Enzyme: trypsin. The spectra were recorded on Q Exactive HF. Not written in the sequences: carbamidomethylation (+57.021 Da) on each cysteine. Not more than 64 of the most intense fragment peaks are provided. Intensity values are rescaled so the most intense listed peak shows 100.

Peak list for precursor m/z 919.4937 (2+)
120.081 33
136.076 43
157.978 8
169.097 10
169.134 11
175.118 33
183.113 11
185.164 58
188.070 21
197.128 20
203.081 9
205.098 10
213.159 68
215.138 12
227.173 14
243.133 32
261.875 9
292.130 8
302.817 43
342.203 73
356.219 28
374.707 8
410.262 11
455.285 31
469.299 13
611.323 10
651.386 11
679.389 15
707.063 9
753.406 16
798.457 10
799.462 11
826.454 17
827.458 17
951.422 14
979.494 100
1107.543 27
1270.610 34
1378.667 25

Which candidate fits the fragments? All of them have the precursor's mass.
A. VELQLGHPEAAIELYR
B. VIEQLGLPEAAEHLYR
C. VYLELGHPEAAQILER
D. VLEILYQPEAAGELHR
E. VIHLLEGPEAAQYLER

VLEILYQPEAAGELHR, labeled D. How many b and y ions does each candidate match? 2 for A, 3 for B, 1 for C, 9 for D and 3 for E.

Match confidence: 99%
Explained peaks: y9 979.494; b3 342.203; b2 213.159; a2 185.164; imm. Y 136.076; y11 1270.610; y1 175.118; internal LE 243.133; b4 455.285; internal LEI 356.219; y10 1107.543; y7 753.406; internal IL 227.173; internal LEIL 469.299; internal LE-CO 215.138; y5 611.323; internal YQ 292.130